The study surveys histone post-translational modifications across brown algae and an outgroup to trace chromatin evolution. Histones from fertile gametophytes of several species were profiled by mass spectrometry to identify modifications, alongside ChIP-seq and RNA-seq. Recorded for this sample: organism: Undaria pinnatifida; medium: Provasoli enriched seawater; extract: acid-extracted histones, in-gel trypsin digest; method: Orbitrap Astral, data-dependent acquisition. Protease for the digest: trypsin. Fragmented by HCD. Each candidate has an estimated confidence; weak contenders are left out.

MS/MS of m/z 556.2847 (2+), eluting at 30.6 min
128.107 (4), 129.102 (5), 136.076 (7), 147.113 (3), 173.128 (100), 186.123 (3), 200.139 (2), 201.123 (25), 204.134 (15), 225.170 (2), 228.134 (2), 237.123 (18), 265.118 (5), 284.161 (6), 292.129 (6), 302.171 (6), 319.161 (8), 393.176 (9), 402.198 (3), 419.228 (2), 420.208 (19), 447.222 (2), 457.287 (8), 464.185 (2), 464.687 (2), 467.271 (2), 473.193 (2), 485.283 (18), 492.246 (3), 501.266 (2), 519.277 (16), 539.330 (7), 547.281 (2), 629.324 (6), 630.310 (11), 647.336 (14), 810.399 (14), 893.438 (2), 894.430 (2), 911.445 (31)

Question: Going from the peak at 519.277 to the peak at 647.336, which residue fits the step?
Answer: Difference 128.059, in line with glutamine (Q) (residue mass 128.059).

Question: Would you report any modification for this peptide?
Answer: Yes, it carries deamidation on N8.

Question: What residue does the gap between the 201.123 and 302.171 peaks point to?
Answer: The gap comes to 101.048. The residue that fits is threonine (T), residue mass 101.048.

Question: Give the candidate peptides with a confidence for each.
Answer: SITYQVTN[Deamidated]GK (99%)

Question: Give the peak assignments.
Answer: {"y1": 147.113, "y2": 204.134, "y3": 319.161, "y4": 420.208, "y5": 519.277, "y6": 647.336, "y7": 810.399, "y8": 911.445, "b2": 201.123, "b3": 302.171, "y1-H2O": 129.102, "y2-H2O": 186.123, "y4-H2O": 402.198, "y5-H2O": 501.266, "y6-H2O": 629.324, "y6-NH3": 630.310, "y8-H2O": 893.438, "b3-H2O": 284.161, "b4-H2O": 447.222, "a2": 173.128, "p-H2O++": 547.281, "internal QV-CO": 200.139, "internal QV": 228.134, "internal TY-CO": 237.123, "internal TY": 265.118, "internal YQ": 292.129, "internal TYQ": 393.176, "internal TYQV": 492.246, "Imm-Y": 136.076}

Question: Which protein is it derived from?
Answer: Cytochrome c6 (petJ, A0A6B7IJN1, Scytosiphon promiscuus), residues 70 to 79.

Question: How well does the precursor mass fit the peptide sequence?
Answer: The expected m/z is 556.2851, making the error -0.8 ppm.

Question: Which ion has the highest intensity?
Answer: What appears at m/z 173.128 is a2, namely the first 2 residues (SI), charge 1+, minus CO.